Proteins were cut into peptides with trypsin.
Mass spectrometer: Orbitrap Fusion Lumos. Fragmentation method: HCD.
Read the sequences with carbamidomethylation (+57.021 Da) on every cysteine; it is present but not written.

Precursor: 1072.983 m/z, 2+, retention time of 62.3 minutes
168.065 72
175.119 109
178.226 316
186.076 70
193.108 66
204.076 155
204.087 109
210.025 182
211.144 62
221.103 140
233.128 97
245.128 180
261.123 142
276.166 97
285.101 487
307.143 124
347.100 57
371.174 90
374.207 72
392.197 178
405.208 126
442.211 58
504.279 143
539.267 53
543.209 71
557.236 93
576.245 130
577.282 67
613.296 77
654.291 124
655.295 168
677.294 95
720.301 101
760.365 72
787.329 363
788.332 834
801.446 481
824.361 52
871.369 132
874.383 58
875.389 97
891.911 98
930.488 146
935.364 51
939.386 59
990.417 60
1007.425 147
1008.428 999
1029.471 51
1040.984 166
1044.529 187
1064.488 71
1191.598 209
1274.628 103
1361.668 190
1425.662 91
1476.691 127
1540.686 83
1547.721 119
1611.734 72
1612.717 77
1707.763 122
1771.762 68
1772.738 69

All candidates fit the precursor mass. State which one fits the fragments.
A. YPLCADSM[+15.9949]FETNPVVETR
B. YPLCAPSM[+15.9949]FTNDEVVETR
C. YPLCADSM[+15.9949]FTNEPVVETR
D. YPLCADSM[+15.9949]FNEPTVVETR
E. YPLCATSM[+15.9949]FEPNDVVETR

YPLCADSM[+15.9949]FNEPTVVETR, option D.

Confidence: 99%
Explained peaks: 175.119 y1, 233.128 a2, 261.123 b2, 276.166 y2, 347.100 internal-CAD, 371.174 internal-PLC, 374.207 b3, 405.208 y3, 442.211 internal-PLCA, 504.279 y4, 557.236 internal-PLCAD, 720.301 b6, 801.446 y7, 930.488 y8, 1040.984 precursor-64^2+, 1044.529 y9, 1191.598 y10, 1274.628 y11-64, 1361.668 y12-64, 1425.662 y12, 1476.691 y13-64, 1540.686 y13, 1547.721 y14-64, 1611.734 y14, 1707.763 y15-64, 1771.762 y15